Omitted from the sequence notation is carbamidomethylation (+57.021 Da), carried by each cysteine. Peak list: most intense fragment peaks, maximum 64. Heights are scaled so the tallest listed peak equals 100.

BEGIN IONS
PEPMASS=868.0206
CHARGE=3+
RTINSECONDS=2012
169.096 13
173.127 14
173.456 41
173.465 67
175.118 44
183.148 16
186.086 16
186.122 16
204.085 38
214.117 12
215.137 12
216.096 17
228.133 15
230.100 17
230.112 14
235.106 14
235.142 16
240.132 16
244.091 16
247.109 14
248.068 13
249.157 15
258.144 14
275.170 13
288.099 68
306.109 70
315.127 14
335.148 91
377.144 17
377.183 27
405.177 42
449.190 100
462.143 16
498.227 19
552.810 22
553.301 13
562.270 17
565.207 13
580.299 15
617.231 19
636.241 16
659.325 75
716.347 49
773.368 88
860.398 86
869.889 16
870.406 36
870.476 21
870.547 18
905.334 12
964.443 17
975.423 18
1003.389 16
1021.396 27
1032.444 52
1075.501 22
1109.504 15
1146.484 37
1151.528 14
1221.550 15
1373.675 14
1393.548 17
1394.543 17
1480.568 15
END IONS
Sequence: SSMVCAGGDGVTSSCNGDSGGPLNCR
Probability: 99%
Alternatives: n/a
Molecular formula: C97H160N34O42S4; Monoisotopic mass: 2601.0312 Da; Mass error: +3.4 ppm; Bonds covered: 18 of 25; Precursor neutral mass: 2601.040 Da; Order taken from the database: S1-M3, G7-V11, S14-C15
Matched peaks:
175.118  y1+
186.086  int(AGG)
228.133  int(LN)
240.132  int(GVT-H2O)
248.068  int(SC)
258.144  int(GVT)
288.099  b3-H2O+
306.109  b3+
335.148  y2+
377.183  a4+
405.177  b4+
449.190  y3+
562.270  y4+
565.207  b5+
636.241  b6+
659.325  y5+
716.347  y6+
773.368  y7+
860.398  y8+
975.423  y9+
1003.389  b11-H2O+
1021.396  b11+
1032.444  y10+
1146.484  y11+
1393.548  y13+
1394.543  y13+ 13C
1480.568  y14+

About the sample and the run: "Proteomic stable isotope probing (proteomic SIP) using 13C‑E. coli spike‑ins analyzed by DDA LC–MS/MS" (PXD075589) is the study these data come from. The sample: organism: mouse gut microbiome with Escherichia coli spike-in; material: feces peptides spiked with E. coli peptides; treatment: 13C-labeled E. coli peptide spike-in; dose: 50 atom% 13C. Peptides were produced with trypsin as the protease. Spectra were acquired by HCD fragmentation; the instrument was Orbitrap Fusion.